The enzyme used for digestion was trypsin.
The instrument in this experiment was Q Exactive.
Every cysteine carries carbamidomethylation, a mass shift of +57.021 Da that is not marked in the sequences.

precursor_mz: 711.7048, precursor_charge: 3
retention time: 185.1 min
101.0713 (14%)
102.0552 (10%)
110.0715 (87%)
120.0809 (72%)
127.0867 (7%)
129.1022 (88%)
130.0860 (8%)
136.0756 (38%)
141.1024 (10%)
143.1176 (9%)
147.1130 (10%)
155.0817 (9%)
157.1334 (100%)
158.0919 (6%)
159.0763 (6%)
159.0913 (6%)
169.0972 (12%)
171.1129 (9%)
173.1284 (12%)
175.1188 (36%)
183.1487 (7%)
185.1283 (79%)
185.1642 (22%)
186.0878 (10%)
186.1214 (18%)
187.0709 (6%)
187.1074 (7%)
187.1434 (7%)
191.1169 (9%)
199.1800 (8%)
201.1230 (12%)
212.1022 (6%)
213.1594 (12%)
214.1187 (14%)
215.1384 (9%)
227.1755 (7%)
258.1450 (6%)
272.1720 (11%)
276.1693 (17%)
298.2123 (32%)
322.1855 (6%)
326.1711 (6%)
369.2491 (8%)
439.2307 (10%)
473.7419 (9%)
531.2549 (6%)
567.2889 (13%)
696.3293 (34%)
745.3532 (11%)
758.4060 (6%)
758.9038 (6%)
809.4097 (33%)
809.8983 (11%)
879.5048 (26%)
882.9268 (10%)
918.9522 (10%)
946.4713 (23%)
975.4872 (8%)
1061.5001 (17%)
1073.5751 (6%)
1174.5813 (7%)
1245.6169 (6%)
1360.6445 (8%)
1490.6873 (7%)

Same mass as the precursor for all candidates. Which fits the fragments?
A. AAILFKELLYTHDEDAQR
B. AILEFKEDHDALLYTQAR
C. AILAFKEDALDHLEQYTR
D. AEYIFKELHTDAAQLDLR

Option C: AILAFKEDALDHLEQYTR.

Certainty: 0.99
Interpreted peaks:
  101.07 Q immonium
  102.06 E immonium
  110.07 H immonium
  120.08 F immonium
  136.08 Y immonium
  157.13 a2
  158.09 y1-NH3
  159.08 internal DA-CO
  175.12 y1
  185.13 b2
  187.07 internal DA
  199.18 internal IL-CO
  227.18 internal IL
  258.15 internal KE
  276.17 y2
  298.21 b3
  369.25 b4
  439.23 y3
  473.74 y7^2
  531.25 y8^2
  567.29 y4
  696.33 y5
  745.35 y12^2
  809.41 y6
  882.93 y14^2
  946.47 y7
  1061.50 y8
  1174.58 y9
  1245.62 y10
  1360.64 y11